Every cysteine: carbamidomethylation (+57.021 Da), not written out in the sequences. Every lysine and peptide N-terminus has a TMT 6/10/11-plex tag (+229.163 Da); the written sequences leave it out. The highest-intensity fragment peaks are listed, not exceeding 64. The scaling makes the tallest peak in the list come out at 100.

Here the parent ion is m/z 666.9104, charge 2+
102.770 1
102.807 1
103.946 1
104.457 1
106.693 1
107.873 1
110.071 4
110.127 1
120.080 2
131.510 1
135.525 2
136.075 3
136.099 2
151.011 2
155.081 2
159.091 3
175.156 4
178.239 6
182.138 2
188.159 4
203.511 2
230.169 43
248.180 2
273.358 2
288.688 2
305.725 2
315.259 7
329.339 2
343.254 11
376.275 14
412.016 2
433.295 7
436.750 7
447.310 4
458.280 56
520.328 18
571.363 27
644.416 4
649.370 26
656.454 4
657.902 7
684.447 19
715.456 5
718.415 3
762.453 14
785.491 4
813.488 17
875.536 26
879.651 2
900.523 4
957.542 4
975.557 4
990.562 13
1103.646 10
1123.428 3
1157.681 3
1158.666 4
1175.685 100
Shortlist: {"LDLIESGK": "very high, 99%"}
Molecular formula: C54[13C]8H107N11[15N]2O18
Bonds covered: 7 of 7
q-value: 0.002
Stretches of unproven order: none
Labelled peaks: whole tag = 230.17, a1 = 315.26, b1 = 343.25, y1 = 376.28, y2 = 433.30, b2 = 458.28, y3 = 520.33, b3 = 571.36, y4 = 649.37, a4 = 656.45, parent-H2O++ = 657.90, b4 = 684.45, y5 = 762.45, a5 = 785.49, b5 = 813.49, y6 = 875.54, b6 = 900.52, b7 = 957.54, y7 = 990.56

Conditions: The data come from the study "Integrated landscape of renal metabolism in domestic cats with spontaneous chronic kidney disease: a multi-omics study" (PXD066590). Sample source (organism): Felis catus. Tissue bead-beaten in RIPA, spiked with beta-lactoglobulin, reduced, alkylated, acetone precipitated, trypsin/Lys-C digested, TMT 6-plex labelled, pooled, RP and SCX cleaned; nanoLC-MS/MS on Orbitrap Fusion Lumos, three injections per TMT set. Recorded for this sample: material: kidney cortex. Peptides were generated by digestion with trypsin. The data come from Orbitrap Fusion Lumos.